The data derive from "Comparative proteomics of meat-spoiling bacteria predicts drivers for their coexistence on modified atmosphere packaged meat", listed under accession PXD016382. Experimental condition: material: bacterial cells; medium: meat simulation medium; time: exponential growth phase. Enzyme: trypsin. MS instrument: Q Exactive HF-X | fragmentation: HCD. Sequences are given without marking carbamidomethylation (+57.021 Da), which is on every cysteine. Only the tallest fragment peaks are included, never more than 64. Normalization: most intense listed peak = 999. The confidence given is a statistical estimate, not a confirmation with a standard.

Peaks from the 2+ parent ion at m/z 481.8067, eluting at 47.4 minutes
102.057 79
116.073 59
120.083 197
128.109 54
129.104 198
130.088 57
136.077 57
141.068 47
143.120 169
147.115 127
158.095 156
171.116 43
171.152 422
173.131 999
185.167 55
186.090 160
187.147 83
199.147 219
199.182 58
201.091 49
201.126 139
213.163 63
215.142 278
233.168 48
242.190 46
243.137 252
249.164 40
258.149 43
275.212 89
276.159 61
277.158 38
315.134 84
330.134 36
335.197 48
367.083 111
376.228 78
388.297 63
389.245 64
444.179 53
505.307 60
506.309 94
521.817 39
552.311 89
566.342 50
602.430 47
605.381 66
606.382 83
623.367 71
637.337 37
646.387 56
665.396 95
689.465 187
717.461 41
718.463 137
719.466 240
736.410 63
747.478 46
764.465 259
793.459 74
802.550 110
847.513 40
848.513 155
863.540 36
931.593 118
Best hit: VVVLYIEK (confident, 99%)
Mods: none | Chemical formula: C47H79N9O12 | Monoisotopic mass: 961.5848 Da | Precursor mass error: +14.6 ppm | Cleavages seen: 7 of 7 | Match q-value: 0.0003 | Taxon: Brochothrix thermosphacta | Measured neutral mass: 961.599 Da | Order not shown by the fragments: none
Labelled peaks:
102.057 79 imm E
116.073 59 ?
120.083 197 ?
128.109 54 ?
129.104 198 y1-18
130.088 57 y1-17
136.077 57 imm Y
141.068 47 ?
143.120 169 ?
147.115 127 y1
158.095 156 ?
171.116 43 ?
171.152 422 a2
173.131 999 ?
185.167 55 ?
186.090 160 ?
187.147 83 ?
199.147 219 b2
199.182 58 ?
201.091 49 ?
201.126 139 ?
213.163 63 ?
215.142 278 ?
233.168 48 ?
242.190 46 ?
243.137 252 ?
249.164 40 ?
258.149 43 y2-18
275.212 89 ?
276.159 61 y2
277.158 38 ?
315.134 84 ?
330.134 36 ?
335.197 48 ?
367.083 111 ?
376.228 78 VLY internal
388.297 63 ?
389.245 64 y3
444.179 53 ?
505.307 60 ?
506.309 94 ?
521.817 39 ?
552.311 89 y4
566.342 50 ?
602.430 47 ?
605.381 66 ?
606.382 83 ?
623.367 71 ?
637.337 37 ?
646.387 56 ?
665.396 95 y5
689.465 187 ?
717.461 41 ?
718.463 137 ?
719.466 240 ?
736.410 63 ?
747.478 46 ?
764.465 259 y6
793.459 74 ?
802.550 110 ?
847.513 40 ?
848.513 155 ?
863.540 36 y7
931.593 118 ?
Further peaks fit a co-eluting peptide: SINAEEISTIIKK (3+), giving b2 at 201.126; y2 at 275.212; y3 at 388.297; y5 at 602.430; y6 at 689.465; y7 at 802.550; y8 at 931.593